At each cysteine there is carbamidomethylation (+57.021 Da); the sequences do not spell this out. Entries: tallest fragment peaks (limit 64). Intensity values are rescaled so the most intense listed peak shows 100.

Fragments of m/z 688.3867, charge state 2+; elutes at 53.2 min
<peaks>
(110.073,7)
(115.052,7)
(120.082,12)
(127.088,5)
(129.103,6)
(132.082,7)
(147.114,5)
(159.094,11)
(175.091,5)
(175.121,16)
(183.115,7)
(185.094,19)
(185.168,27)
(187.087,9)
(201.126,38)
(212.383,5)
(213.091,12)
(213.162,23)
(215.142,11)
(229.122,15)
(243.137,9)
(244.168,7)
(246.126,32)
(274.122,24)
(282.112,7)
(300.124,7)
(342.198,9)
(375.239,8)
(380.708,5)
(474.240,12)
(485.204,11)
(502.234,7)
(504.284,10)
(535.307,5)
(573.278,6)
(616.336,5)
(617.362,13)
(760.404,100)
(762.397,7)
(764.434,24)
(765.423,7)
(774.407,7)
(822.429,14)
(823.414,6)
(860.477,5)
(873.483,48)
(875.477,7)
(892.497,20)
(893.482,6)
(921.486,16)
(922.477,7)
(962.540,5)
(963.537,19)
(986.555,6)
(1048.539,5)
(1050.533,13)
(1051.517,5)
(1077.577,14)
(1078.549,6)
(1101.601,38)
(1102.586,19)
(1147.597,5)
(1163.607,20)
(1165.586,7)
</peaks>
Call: LVIEFTEQTAPK
Posterior probability: 0.80
Alternatives: something else, probability 0.20
Neutral mass: 1374.759 Da
Peak labels:
<peaks>
(110.073,7) [none]
(115.052,7) [none]
(120.082,12) [immonium F]
(127.088,5) [none]
(129.103,6) [y1-H2O]
(132.082,7) [none]
(147.114,5) [y1]
(159.094,11) [none]
(175.091,5) [none]
(175.121,16) [none]
(183.115,7) [none]
(185.094,19) [none]
(185.168,27) [a2]
(187.087,9) [none]
(201.126,38) [none]
(212.383,5) [none]
(213.091,12) [none]
(213.162,23) [b2]
(215.142,11) [none]
(229.122,15) [none]
(243.137,9) [none]
(244.168,7) [y2]
(246.126,32) [none]
(274.122,24) [none]
(282.112,7) [none]
(300.124,7) [none]
(342.198,9) [none]
(375.239,8) [none]
(380.708,5) [none]
(474.240,12) [none]
(485.204,11) [none]
(502.234,7) [none]
(504.284,10) [none]
(535.307,5) [none]
(573.278,6) [none]
(616.336,5) [none]
(617.362,13) [none]
(760.404,100) [none]
(762.397,7) [none]
(764.434,24) [none]
(765.423,7) [none]
(774.407,7) [y7]
(822.429,14) [none]
(823.414,6) [none]
(860.477,5) [none]
(873.483,48) [none]
(875.477,7) [none]
(892.497,20) [none]
(893.482,6) [none]
(921.486,16) [y8]
(922.477,7) [none]
(962.540,5) [none]
(963.537,19) [none]
(986.555,6) [none]
(1048.539,5) [none]
(1050.533,13) [none]
(1051.517,5) [none]
(1077.577,14) [none]
(1078.549,6) [none]
(1101.601,38) [none]
(1102.586,19) [none]
(1147.597,5) [none]
(1163.607,20) [y10]
(1165.586,7) [none]
</peaks>

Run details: The sample analysed here came from Homo sapiens. Digestion enzyme: trypsin. Data were collected with HCD fragmentation on Q Exactive.